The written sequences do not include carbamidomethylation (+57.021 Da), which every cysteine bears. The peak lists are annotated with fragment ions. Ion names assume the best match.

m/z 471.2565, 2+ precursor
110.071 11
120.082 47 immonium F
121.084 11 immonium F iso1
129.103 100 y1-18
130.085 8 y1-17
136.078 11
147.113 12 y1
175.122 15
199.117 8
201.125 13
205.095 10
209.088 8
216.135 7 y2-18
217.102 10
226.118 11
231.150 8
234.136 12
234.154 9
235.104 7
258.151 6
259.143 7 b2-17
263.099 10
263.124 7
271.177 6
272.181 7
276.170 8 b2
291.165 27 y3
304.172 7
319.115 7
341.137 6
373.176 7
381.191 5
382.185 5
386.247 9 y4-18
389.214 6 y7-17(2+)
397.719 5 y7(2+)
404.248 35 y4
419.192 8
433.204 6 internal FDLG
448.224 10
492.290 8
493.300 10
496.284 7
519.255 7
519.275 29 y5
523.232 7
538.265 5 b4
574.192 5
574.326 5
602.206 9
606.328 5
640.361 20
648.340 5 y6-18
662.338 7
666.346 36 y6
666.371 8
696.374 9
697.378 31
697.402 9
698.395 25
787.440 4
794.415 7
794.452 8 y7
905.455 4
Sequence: FKFDLGSK
Conf.: 99%
Mods: none
Monoisotopic mass: 940.5018 Da
Error: -3.6 ppm
Explained intensity: 47%
Cleavages seen: 6 of 7

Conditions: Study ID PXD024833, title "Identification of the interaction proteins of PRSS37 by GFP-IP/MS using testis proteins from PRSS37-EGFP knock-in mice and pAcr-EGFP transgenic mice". Material from Mus musculus was analysed. Sample details: material: testis; genotype: PRSS37-EGFP knock-in heterozygous; extract: anti-GFP immunoprecipitation. Digestion enzyme: trypsin. Run on TripleTOF 5600.